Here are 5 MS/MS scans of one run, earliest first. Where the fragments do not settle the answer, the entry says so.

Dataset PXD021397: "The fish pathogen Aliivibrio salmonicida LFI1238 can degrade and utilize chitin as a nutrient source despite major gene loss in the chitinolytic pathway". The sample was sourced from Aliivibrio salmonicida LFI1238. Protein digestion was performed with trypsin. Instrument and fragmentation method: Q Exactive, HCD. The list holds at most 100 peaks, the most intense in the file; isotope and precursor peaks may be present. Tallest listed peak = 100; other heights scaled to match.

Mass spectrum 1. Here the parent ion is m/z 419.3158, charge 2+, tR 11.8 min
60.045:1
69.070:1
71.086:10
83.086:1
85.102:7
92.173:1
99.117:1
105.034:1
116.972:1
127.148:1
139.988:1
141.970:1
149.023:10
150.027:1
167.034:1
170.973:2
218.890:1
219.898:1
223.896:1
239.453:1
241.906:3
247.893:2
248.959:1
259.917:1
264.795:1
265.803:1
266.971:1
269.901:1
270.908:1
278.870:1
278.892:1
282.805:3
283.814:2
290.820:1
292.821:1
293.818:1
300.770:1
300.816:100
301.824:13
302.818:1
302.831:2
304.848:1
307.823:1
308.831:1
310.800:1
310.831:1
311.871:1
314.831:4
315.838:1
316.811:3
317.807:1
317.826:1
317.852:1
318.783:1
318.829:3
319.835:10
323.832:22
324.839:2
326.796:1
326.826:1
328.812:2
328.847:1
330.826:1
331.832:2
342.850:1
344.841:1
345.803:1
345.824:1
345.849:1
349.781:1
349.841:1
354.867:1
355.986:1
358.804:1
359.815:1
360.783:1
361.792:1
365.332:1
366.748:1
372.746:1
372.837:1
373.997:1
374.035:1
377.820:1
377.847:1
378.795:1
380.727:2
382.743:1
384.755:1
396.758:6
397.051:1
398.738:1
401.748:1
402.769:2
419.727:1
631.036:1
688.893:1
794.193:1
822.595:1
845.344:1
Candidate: unidentified
Observed mass: 836.617 Da

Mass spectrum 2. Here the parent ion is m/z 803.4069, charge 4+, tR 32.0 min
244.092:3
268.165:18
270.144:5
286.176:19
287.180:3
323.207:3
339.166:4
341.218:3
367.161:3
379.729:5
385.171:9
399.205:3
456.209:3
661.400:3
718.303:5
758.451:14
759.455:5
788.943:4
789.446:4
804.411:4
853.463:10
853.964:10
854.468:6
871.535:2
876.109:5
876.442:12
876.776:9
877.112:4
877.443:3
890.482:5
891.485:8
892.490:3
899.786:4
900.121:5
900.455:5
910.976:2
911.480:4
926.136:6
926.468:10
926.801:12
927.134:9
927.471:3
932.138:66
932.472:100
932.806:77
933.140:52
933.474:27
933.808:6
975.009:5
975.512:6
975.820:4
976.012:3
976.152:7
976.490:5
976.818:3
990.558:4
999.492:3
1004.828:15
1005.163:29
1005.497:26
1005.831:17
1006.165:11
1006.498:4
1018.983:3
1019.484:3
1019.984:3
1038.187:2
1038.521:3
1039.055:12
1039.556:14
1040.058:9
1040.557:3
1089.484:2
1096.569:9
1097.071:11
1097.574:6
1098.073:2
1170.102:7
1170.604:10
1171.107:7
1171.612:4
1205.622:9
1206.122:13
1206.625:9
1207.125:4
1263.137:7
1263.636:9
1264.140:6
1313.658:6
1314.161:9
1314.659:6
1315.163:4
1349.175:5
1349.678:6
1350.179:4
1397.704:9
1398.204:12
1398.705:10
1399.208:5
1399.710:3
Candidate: no reliable match
Observed mass: 3209.598 Da

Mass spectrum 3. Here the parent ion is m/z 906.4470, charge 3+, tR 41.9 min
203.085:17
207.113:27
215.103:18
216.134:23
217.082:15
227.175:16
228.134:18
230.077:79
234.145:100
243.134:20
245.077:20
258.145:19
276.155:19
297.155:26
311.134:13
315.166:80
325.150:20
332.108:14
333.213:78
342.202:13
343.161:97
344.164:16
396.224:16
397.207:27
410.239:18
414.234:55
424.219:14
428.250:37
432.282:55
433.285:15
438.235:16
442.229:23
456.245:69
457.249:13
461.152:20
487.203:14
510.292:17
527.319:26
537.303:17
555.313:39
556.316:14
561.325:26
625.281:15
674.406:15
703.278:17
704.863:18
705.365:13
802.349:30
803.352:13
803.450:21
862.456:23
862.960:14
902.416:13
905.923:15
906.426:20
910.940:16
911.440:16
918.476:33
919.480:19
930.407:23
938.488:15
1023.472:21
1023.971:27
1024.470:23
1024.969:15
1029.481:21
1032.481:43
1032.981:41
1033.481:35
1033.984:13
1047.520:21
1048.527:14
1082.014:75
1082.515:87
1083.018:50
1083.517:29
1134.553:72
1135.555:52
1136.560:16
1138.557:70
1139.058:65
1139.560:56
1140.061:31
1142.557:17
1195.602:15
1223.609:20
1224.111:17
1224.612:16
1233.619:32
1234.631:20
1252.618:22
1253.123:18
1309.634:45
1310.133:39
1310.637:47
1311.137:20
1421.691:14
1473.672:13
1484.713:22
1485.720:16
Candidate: none found
Observed mass: 2716.319 Da

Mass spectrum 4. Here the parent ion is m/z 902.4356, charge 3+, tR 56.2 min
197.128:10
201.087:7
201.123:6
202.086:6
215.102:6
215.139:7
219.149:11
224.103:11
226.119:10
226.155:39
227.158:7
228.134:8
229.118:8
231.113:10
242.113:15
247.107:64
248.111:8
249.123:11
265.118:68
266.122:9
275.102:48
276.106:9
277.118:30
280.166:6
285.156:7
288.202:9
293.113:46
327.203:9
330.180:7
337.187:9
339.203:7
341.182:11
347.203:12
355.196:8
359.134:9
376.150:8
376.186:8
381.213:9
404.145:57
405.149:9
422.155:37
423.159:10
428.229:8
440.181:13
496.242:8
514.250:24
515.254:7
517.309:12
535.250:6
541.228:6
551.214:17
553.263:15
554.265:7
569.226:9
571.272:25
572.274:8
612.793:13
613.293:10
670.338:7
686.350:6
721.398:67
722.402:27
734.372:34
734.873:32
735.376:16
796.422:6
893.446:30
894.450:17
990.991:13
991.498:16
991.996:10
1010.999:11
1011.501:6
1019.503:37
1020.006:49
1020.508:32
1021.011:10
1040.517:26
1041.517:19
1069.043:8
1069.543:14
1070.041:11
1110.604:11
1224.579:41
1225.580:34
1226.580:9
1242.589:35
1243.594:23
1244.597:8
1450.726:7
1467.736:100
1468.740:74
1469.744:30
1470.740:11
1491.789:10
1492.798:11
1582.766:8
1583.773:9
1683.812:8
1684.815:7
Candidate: none found
Observed mass: 2704.285 Da

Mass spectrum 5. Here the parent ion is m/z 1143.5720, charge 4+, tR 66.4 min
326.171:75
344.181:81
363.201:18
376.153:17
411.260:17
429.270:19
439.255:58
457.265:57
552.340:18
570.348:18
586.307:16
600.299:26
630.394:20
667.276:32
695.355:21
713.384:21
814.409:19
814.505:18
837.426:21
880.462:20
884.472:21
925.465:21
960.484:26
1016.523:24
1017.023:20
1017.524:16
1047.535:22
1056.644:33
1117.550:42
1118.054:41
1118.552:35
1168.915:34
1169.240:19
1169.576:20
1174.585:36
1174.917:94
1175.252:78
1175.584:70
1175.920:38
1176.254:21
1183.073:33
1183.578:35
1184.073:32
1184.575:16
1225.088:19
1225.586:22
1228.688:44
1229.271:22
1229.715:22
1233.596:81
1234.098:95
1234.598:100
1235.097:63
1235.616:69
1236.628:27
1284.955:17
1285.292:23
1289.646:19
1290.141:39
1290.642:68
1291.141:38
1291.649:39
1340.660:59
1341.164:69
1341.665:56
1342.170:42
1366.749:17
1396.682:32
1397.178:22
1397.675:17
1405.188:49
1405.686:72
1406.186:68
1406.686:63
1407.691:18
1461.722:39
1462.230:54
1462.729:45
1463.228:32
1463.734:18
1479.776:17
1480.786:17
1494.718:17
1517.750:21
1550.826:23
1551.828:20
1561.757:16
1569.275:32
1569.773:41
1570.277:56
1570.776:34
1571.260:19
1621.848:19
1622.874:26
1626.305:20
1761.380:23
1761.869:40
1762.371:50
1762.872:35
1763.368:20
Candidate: unidentified
Observed mass: 4570.259 Da